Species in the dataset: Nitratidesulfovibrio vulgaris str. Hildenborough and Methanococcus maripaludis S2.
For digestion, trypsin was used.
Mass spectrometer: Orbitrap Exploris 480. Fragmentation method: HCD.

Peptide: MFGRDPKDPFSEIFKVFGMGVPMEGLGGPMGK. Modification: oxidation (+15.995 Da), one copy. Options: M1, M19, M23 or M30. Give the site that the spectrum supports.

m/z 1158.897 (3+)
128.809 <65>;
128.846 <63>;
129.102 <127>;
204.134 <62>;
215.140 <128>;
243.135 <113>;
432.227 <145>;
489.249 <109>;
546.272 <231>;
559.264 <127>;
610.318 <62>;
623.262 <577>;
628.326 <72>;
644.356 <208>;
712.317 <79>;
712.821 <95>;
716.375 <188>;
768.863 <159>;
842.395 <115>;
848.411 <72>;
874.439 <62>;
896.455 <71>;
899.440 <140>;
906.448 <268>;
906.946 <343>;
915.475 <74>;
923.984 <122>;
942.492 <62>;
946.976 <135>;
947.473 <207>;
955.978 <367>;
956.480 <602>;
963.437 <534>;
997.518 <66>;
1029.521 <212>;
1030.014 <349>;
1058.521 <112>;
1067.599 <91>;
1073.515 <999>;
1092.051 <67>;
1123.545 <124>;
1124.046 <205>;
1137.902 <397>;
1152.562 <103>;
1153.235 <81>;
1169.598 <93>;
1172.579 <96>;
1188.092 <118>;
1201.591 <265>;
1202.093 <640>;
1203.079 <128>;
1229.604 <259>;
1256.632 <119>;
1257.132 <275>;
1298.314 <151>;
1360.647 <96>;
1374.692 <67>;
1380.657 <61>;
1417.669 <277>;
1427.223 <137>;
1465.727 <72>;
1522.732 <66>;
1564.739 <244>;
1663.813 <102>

With the modification on M1 there is a fit to b5 at 623.262, b16(2+) at 955.978 and b8 at 963.437; with it on M19 there is not. The fragment evidence, b5 at 623.262, b8 at 963.437 and y11 at 1073.515, agrees with M1 but not with M23. Agreement with b5 at 623.262, b8 at 963.437 and y11 at 1073.515 is found for M1 but not for M30. The modification sits at M1, so the peptide is M[+15.9949]FGRDPKDPFSEIFKVFGMGVPMEGLGGPMGK.

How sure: 99%
Annotation:
204.13 y2
432.23 y4
489.25 y5
546.27 y6
716.38 y8
1073.52 y11
1172.58 y12
1229.60 y13
1360.65 y14
1417.67 y15
1564.74 y16
1663.81 y17
896.46 y18(2+)
1256.63 y24(2+)
623.26 b5
848.41 b7
963.44 b8
712.32 b12(2+)
768.86 b13(2+)
842.40 b14(2+)
906.45 b15(2+)
955.98 b16(2+)
1029.52 b17(2+)
1123.55 b19(2+)
1201.59 b21(2+)
129.10 y1-H2O
559.26 b5-CH4SO
899.44 b8-CH4SO
946.98 b16-H2O(2+)
947.47 b16-NH3(2+)
215.14 int EI-CO
243.14 int EI
712.82 b12(2+)+i
906.95 b15(2+)+i
956.48 b16(2+)+i
1030.01 b17(2+)+i
1124.05 b19(2+)+i
1202.09 b21(2+)+i
1257.13 y24(2+)+i